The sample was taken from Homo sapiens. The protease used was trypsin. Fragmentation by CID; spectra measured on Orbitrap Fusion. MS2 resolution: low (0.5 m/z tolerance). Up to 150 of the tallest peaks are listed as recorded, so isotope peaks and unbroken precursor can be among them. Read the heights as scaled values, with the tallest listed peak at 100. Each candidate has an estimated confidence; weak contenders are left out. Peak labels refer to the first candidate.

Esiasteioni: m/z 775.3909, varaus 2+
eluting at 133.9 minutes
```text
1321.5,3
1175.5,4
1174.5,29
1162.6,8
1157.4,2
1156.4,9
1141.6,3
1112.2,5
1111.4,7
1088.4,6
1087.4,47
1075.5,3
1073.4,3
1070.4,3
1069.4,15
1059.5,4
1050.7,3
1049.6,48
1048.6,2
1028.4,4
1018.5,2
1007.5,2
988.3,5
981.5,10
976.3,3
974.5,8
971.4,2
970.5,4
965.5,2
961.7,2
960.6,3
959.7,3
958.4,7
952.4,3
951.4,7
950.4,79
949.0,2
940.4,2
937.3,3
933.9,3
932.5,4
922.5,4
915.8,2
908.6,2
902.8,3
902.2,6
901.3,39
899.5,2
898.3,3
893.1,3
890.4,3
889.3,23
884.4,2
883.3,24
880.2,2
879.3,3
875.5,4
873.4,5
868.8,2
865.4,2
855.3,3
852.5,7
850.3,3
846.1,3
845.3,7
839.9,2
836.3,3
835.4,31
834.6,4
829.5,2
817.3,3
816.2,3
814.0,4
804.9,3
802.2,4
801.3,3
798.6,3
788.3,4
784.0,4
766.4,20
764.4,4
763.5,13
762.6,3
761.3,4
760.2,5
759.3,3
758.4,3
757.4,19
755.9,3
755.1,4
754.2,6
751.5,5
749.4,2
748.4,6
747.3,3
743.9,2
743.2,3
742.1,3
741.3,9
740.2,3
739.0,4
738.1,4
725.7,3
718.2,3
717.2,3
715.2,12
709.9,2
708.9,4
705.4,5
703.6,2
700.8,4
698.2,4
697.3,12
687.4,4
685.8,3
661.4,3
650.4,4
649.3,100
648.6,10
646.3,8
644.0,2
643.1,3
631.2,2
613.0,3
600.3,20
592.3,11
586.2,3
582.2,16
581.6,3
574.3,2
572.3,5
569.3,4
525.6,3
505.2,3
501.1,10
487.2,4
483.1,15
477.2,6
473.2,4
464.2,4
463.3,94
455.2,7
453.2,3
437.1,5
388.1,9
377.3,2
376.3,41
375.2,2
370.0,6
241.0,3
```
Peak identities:
* 376.3 = y1 +K[TMT6plex]
* 463.3 = y2 +S
* 649.3 = y3 +W
* 835.4 = y4 +W
* 950.4 = y5 +D
* 1049.6 = y6 +V
* 1162.6 = y7 +I
* 646.3 = y8 2+ +E
* 388.1 = b3 +EEE
* 501.1 = b4 +I
* 600.3 = b5 +V
* 715.2 = b6 +D
* 901.3 = b7 +W
* 1087.4 = b8 +W
* 1174.5 = b9 +S
* 241.0 = b2-H2O
* 370.0 = b3-H2O
* 483.1 = b4-H2O
* 582.2 = b5-H2O
* 697.3 = b6-H2O
* 883.3 = b7-H2O
* 1069.4 = b8-H2O
* 1156.4 = b9-H2O
* 473.2 = a4
* 766.4 = prec-H2O 2+
* 377.3 = y1 isotope
* 464.2 = y2 isotope
* 650.4 = y3 isotope
* 698.2 = b6-H2O isotope
* 836.3 = y4 isotope
* 884.4 = b7-H2O isotope
* 902.2 = b7 isotope
* 951.4 = y5 isotope
* 1050.7 = y6 isotope
* 1070.4 = b8-H2O isotope
* 1088.4 = b8 isotope
* 1157.4 = b9-H2O isotope
* 1175.5 = b9 isotope
Candidate: EEEIVDWWSK[TMT6plex]
ID confidence: 99%
PTMs: a TMT 6/10/11-plex tag on K10; Molecular formula: C69[13C]4H105N14[15N]O22; Calculated mass: 1548.7663 Da; Precursor mass error: +0.6 ppm; Explained intensity: 62%; Cleavages seen: 8 of 9; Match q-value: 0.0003; Source protein: Myoferlin (MYOF, Q9NZM1); Species: Homo sapiens; Residues whose order the peaks leave open: none